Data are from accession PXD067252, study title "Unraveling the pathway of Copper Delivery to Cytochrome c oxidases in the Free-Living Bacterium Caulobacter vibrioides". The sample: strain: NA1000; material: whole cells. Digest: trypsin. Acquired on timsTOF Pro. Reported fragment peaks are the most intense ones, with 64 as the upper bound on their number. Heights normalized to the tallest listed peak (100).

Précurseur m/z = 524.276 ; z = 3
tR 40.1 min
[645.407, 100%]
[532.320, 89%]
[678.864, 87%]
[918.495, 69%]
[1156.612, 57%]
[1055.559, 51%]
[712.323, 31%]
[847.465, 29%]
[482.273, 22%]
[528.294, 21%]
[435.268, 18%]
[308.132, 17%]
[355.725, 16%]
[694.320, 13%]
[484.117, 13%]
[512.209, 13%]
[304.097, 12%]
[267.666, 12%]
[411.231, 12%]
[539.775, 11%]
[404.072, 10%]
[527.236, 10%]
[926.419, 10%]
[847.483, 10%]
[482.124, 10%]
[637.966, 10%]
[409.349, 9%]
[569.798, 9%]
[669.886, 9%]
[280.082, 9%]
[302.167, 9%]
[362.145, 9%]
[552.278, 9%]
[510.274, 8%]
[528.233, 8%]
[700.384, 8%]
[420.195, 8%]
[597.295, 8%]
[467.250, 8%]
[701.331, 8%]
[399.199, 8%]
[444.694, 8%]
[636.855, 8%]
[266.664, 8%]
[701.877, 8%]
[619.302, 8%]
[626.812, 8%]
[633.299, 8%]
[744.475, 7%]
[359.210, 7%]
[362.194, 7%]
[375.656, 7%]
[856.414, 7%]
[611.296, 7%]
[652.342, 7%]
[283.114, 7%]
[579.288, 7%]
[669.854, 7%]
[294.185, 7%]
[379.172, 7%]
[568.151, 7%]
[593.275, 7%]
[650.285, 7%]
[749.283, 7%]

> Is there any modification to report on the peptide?
No.

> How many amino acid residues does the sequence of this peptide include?
The peptide has 14 residues.

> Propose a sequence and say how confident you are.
{"DVSLTHASDLPFLR": "99%"}

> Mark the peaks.
y3 435.268 | y4 532.320 | y4²⁺ 266.664 | y5 645.407 | y7 847.465 | y8 918.495 | y9 1055.559 | y10 1156.612 | y12²⁺ 678.864 | b9 926.419 | y10-H2O²⁺ 569.798 | y12-H2O²⁺ 669.854

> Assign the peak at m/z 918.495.
The signal at m/z 918.495 is annotated y8: the last 8 residues (ASDLPFLR), charge 1+.